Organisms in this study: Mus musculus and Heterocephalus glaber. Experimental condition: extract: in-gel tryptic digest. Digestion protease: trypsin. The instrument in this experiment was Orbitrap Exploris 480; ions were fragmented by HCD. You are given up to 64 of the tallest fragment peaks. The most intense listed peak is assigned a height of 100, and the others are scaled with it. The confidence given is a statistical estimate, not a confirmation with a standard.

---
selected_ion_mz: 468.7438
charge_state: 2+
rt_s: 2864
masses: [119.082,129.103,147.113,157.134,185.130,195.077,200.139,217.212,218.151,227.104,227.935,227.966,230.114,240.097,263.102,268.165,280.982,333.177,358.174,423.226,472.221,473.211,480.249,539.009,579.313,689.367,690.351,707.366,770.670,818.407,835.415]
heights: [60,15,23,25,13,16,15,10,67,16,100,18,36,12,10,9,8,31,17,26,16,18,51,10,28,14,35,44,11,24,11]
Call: TQQVFDAK
Reliability: very high, 99%
Molecular formula: C41H65N11O14
Calculated monoisotopic mass: 935.4712 Da
Cleavage: one end was not made by the enzyme
Residues the ladder does not order: none
Peaks accounted for:
* 218.151 = y(2)
* 480.249 = y(4)
* 707.366 = y(6)
* 230.114 = b(2)
* 690.351 = y(6)-NH3
* 333.177 = y(3)
* 579.313 = y(5)
* 818.407 = y(7)-NH3
* 147.113 = y(1)
* 358.174 = b(3)
* 129.103 = y(1)-H2O
* 200.139 = y(2)-H2O
* 689.367 = y(6)-H2O
* 835.415 = y(7)
* 263.102 = FD internal